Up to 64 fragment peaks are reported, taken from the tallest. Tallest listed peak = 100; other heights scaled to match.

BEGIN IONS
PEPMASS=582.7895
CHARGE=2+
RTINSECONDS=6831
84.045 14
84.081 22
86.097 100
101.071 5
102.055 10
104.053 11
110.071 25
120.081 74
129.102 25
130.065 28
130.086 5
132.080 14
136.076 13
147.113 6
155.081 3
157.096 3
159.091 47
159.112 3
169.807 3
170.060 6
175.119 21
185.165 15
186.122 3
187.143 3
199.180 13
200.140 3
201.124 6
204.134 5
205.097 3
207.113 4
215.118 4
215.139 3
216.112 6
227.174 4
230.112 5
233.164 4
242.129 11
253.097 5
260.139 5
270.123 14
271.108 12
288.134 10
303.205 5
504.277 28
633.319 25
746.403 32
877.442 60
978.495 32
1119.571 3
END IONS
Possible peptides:
1) WTMLESIER (0.99)
Modifications: none; Calculated mass: 1163.5645 Da; Error: -0.0 ppm; Explained intensity: 54%; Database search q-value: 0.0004; Protein match: 6-phosphogluconate dehydrogenase, decarboxylating (PBANKA_1318400, A0A509APU2); Organism: Plasmodium berghei; Observed mass: 1163.564 Da; Order not fixed by the main ion series: S6-E8
Explained peaks:
175.119	y1 +R
504.277	y4 +SIE
633.319	y5 +E
746.403	y6 +L
877.442	y7 +M
978.495	y8 +T
288.134	b2 +WT
270.123	b2-H2O
260.139	a2
201.124	int(SI)
84.045	imm E-H2O
86.097	imm L/I
102.055	imm E
104.053	imm M
159.091	imm W

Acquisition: Enzymatic digestion was performed using trypsin. Recorded on Q Exactive Plus.